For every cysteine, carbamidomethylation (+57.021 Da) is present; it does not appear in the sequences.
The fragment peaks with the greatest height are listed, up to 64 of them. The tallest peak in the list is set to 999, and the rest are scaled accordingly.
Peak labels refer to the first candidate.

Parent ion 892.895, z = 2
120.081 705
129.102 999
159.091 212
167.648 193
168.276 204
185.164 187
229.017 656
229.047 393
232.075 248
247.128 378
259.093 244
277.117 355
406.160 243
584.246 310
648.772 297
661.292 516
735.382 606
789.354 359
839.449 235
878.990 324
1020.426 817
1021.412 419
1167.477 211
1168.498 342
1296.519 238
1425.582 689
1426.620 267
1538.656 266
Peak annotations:
* 1020.426 = b9
* 120.081 = F immonium
* 1425.582 = b12
* 661.292 = b6
* 247.128 = y2
* 789.354 = b7
* 277.117 = int. FE
* 584.246 = b10++
* 648.772 = b11++
* 1538.656 = b13
* 232.075 = int. CA
* 259.093 = int. EE
* 406.160 = int. FEE
* 1296.519 = b11
* 1167.477 = b10
Possible peptides:
* KTCDGVQCAFEELVE [high, 99%]
Chemical formula: C74H117N19O28S2
Intensity explained: 54%
Backbone bonds with an ion: 7 of 14
Protein match: Ras-related protein Rab-18 (RAB18, Q9NP72)
Residues: 153-167
Order taken from the database: K1-V6, C8-A9, V14-E15

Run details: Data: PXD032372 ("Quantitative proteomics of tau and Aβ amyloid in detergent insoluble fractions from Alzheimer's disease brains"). The biological source of the sample is Homo sapiens. Conditions of this sample: material: frontal cortex; clinical group: Alzheimer's disease. Digestion of the proteins employed Lys-N. Spectra were acquired by HCD fragmentation; the instrument was Orbitrap Eclipse.